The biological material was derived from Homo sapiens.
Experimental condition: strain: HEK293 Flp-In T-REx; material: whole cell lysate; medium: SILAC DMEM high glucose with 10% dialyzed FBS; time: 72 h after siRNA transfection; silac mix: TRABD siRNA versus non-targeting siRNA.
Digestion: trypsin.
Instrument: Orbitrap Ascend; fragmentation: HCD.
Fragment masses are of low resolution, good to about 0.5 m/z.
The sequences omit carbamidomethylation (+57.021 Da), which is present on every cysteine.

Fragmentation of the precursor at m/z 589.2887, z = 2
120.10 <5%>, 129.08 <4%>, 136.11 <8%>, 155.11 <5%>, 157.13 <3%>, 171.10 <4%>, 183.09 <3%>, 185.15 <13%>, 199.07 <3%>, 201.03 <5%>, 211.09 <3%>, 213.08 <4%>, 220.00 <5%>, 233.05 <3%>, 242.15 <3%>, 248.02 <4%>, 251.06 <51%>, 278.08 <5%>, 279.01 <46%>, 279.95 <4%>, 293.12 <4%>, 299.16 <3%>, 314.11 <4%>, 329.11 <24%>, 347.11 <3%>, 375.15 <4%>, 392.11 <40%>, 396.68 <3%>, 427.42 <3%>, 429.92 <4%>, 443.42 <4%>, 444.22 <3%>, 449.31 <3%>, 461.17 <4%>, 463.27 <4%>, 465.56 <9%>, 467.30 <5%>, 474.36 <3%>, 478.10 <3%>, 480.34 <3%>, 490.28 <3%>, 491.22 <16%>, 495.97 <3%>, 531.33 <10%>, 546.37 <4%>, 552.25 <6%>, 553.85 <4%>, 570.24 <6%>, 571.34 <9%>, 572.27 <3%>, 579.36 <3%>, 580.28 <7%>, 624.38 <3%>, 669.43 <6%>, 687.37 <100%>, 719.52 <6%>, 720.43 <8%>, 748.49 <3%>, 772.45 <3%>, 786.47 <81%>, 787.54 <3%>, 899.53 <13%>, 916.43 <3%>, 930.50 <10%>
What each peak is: 185.15 (y1 +R(+10)) | 242.15 (y2 +G) | 329.11 (y3 +S) | 531.33 (y5 +SD) | 687.37 (y7 +VG) | 786.47 (y8 +V) | 899.53 (y9 +I) | 279.01 (b2 +DY) | 392.11 (b3 +I) | 491.22 (b4 +V) | 570.24 (y6-18) | 571.34 (y6-17) | 669.43 (y7-18) | 251.06 (a2) | 463.27 (a4) | 136.11 (Imm-Y) | 787.54 (y8 iso1)
Top candidate: DYIVVGSDSGR(+10) (0.99)
Elemental formula: C43[13C]6H78N10[15N]4O19
Calculated monoisotopic mass: 1176.5650 Da
Precursor error: -1.9 ppm
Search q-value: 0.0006
Organism: Homo sapiens
Stretches of unproven order: D1-Y2, V5-G6, S7-D8